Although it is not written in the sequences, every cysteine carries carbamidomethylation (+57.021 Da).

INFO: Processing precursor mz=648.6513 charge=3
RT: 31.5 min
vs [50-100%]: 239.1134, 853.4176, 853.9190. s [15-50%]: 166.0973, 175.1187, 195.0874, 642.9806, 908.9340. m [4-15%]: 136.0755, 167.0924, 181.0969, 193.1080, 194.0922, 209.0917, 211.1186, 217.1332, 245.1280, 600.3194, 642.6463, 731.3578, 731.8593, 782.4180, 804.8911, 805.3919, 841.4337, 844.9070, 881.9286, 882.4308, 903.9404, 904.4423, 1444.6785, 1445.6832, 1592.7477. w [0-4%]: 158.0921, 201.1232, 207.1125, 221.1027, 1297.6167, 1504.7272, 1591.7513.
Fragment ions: Imm-Y 136.0755 | y1-NH3 158.0921 | y1 175.1187 | a2 211.1186 | int PF-CO 217.1332 | b2-H2O 221.1027 | b2 239.1134 | int PF 245.1280 | precursor-H2O+++ 642.6463 | precursor-H2O+++ isotope 642.9806 | y11++ 731.3578 | y11++ isotope 731.8593 | y12++ 804.8911 | y12++ isotope 805.3919 | y6 841.4337 | y13-NH3++ 844.9070 | y13++ 853.4176 | y13++ isotope 853.9190 | y14++ 903.9404 | y14++ isotope 904.4423 | y10-NH3 1297.6167 | y11-NH3 1444.6785 | y11-NH3 isotope 1445.6832 | y12-NH3 1591.7513 | y12-NH3 isotope 1592.7477
Candidate: HTPFFN[Ammonia-loss]GYRPQFFFR
Est. probability: 0.35
Next best: other (0.65)

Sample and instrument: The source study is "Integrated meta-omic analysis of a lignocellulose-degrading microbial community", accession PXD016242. Recorded for this sample: organism: SEM1b microbial consortium (Ruminiclostridium thermocellum, Coprothermobacter proteolyticus, Methanothermobacter thermautotrophicus and others); material: cells from culture; medium: spruce cellulose medium; time: 13 h. Digested with trypsin. Acquisition: HCD on Q Exactive.